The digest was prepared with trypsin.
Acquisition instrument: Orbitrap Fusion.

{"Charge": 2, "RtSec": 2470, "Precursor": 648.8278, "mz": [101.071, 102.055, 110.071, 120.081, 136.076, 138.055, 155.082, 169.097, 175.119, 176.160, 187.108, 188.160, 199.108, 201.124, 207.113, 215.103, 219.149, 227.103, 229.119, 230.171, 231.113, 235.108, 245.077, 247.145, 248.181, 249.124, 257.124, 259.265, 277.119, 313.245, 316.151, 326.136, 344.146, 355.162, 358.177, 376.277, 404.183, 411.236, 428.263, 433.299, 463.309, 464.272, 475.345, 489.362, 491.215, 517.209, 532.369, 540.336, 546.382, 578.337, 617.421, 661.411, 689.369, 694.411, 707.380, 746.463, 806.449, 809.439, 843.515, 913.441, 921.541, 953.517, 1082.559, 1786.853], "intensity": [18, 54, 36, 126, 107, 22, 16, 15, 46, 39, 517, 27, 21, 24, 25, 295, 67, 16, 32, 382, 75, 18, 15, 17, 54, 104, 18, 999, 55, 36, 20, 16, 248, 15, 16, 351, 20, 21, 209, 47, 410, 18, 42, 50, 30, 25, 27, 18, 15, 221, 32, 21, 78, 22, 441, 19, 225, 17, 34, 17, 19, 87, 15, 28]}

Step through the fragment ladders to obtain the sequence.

In neutral form, the 2+ precursor at m/z 648.8278 has a mass of 1295.641 Da.

We read the y series from the C-terminus, starting from water plus a proton (19.018):
y1 376.277: +357.259 = K(+229.16)
y2 463.309: +87.032 = S
y3 578.337: +115.028 = D
y4 707.380: +129.043 = E
y5 806.449: +99.069 = V
y6 953.517: +147.068 = F
y7 1082.559: +129.042 = E
From the end of the y ladder to the whole peptide (MH+): 214.09 = perhaps D + V (order unknown)

Reading the b ions from the N-terminus, with a proton (1.007) as the start:
b2 215.103: +214.096 = perhaps D + V (order unknown)
b3 344.146: +129.043 = E
b4 491.215: +147.069 = F

These steps get as far as [214.096]EFVEDSK[TMT6plex], leaving the gaps open.

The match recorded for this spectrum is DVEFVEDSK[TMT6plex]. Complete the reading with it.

The gap of 214.096 is DV, calculated 214.095.
Its calculated mass is 1295.645 Da, and the precursor gives 1295.641.

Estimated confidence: firm
Marked peaks: {"y1": 376.277, "y2": 463.309, "y3": 578.337, "y4": 707.380, "y5": 806.449, "y6": 953.517, "y7": 1082.559, "b2": 215.103, "b3": 344.146, "b4": 491.215, "y4-H2O": 689.369, "b3-H2O": 326.136, "a2": 187.108, "a3": 316.151, "int. VE-CO": 201.124, "int. FV-CO": 219.149, "int. VE": 229.119, "int. ED": 245.077, "int. FV": 247.145, "int. EF-CO": 249.124, "int. EF": 277.119, "Imm-E": 102.055, "Imm-F": 120.081, "whole tag": 230.171}